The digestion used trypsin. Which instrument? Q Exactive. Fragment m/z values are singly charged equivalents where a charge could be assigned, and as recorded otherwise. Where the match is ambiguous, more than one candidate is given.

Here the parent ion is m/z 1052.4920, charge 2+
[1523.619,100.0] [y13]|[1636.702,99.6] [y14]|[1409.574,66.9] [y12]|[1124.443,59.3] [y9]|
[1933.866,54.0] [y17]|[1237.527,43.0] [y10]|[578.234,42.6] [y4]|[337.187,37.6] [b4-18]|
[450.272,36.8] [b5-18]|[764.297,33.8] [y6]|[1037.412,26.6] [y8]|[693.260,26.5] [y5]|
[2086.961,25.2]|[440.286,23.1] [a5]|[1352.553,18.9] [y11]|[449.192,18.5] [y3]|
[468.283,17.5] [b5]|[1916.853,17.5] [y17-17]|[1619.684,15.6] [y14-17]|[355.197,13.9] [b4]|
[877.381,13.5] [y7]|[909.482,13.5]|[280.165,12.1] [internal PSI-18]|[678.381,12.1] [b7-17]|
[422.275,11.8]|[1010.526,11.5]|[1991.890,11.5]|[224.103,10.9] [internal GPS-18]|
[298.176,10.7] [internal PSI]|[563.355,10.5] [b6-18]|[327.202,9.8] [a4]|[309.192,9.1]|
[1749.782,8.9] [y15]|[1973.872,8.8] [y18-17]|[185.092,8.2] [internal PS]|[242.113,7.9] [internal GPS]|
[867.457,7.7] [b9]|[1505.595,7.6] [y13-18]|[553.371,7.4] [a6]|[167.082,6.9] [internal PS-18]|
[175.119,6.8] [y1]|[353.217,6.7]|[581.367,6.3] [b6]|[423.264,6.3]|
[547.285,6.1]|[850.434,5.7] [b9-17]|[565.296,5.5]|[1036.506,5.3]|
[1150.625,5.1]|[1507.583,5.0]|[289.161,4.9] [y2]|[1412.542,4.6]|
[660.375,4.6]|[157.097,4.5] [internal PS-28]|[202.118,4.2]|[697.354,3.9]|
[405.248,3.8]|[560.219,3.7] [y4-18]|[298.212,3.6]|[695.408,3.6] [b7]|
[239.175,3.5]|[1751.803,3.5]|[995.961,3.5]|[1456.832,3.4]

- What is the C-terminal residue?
  Arginine [R].

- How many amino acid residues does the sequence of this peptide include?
  Residues: 19.

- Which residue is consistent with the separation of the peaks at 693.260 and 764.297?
  The spacing of 71.037 matches alanine (A), whose residue mass is 71.037.

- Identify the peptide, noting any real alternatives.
  IGPSILNGDLSC(cam)LADEC(cam)NR
ID confidence: 99%

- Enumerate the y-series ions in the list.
  y1, y2, y3, y4, y5, y6, y7, y8, y9, y10, y11, y12, y13, y14, y15 and y17.

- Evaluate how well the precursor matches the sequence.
  The theoretical value, m/z 1052.4935, yields a relative error of -1.4 ppm.

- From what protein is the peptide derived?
  Ribulose-phosphate 3-epimerase (NEMVEDRAFT_v1g158372, A7RGK6), residues 12 to 30.